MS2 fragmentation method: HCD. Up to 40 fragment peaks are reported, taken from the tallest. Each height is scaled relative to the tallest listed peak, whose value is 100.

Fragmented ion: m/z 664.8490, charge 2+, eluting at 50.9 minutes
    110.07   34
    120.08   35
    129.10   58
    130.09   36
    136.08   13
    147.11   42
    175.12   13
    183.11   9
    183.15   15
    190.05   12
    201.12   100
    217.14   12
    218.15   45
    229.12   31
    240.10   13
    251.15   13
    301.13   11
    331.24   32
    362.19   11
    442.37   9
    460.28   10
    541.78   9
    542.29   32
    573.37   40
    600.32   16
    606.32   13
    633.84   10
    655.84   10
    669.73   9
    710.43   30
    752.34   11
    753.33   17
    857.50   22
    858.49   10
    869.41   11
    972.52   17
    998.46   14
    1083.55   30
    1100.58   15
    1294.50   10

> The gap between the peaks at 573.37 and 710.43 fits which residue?
The two peaks differ by 137.06; this matches histidine (H), residue mass 137.06.

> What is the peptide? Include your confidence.
VEQDFHLEIAK - secure

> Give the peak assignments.
y1 147.11; y2 218.15; y3 331.24; y4 460.28; y5 573.37; y6 710.43; y7 857.50; y8 972.52; y9 1100.58; b2 229.12; b7 869.41; b8 998.46; y1-H2O 129.10; y1-NH3 130.09; y9-NH3 1083.55; y9-H2O^2 541.78; y9-NH3^2 542.29; y10-H2O^2 606.32; a2 201.12; parent-H2O^2 655.84; internal HL 251.15; imm. H 110.07; imm. F 120.08

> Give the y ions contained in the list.
y1, y2, y3, y4, y5, y6, y7, y8 and y9.

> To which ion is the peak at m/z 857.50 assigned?
m/z 857.50 represents y7, namely the last 7 residues (FHLEIAK), charge 1+.

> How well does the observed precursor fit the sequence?
A theoretical m/z of 664.8459 puts the error at +4.7 ppm.